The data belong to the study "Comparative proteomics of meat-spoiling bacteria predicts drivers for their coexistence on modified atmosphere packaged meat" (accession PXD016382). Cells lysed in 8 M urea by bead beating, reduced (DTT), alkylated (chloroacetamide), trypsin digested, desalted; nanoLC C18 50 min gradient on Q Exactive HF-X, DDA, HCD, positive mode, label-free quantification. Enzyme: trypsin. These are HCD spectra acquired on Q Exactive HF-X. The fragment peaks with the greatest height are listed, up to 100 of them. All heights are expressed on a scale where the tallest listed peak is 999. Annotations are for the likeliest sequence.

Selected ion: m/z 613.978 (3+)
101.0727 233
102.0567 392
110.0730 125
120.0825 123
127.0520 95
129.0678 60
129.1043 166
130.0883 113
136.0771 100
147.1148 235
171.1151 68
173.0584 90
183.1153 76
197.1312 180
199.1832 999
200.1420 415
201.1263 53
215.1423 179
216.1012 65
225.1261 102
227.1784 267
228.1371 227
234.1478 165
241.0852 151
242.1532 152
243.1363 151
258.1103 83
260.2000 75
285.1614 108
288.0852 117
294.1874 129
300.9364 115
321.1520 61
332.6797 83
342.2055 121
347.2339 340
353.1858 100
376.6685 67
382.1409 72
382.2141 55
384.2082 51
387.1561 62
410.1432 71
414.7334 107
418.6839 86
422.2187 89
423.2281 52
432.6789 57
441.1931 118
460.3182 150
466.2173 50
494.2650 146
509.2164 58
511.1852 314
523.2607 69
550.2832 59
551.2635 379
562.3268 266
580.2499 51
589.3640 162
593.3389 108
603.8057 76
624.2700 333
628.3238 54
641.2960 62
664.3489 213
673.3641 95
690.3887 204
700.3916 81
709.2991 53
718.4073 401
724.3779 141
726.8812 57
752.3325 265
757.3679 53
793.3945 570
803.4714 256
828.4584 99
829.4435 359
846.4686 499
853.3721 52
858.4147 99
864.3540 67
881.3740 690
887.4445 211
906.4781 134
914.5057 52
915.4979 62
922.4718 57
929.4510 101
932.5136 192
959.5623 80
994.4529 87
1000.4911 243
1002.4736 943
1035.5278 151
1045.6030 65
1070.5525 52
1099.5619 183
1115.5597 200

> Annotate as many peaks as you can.
imm Q (101.0727), imm E (102.0567), imm H (110.0730), y1-H2O (129.1043), y1-NH3 (130.0883), y1 (147.1148), y2 (260.2000), y3 (347.2339), b6^2 (376.6685), b3 (382.1409), int QEE (387.1561), y7-H2O^2 (414.7334), b7-NH3^2 (432.6789), b7^2 (441.1931), y4 (460.3182), b4 (511.1852), y5 (589.3640), b5 (624.2700), y6-H2O (700.3916), y6 (718.4073), b6 (752.3325), y7-H2O (828.4584), y7-NH3 (829.4435), y7 (846.4686), b7-NH3 (864.3540), b7 (881.3740), y8 (959.5623), b8 (994.4529)

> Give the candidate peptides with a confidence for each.
DEHELQEIQEEISLK
Match probability: 99%
Apparently also in the isolation window: IIDYMVAEFK [z=2] - b2 (227.1784), y2 (294.1874), b3 (342.2055), y3 (423.2281), y4 (494.2650), y5 (593.3389), y6 (724.3779), y7 (887.4445), y8 (1002.4736), y9 (1115.5597)